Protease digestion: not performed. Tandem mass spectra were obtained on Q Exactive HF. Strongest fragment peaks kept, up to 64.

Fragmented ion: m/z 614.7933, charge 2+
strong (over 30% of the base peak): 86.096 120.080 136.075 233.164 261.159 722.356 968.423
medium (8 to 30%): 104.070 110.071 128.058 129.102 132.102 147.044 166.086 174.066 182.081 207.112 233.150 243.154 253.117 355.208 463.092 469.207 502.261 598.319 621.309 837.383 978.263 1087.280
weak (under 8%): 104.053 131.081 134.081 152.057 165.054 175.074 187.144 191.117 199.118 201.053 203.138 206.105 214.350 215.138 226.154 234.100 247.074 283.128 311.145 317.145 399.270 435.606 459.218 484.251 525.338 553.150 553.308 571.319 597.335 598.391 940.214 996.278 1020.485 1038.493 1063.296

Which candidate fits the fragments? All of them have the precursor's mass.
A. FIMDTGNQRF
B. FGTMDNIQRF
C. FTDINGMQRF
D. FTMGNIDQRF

FIMDTGNQRF, option A. b and y ions that find a matching peak: 6 for A, 1 for B, 1 for C and 1 for D.

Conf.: very strong
Peaks accounted for: [(86.096, "Imm-L/I"), (104.053, "Imm-M"), (120.080, "Imm-F"), (166.086, "y1"), (233.164, "a2"), (247.074, "MD internal"), (261.159, "b2"), (621.309, "y5"), (722.356, "y6"), (837.383, "y7"), (968.423, "y8")]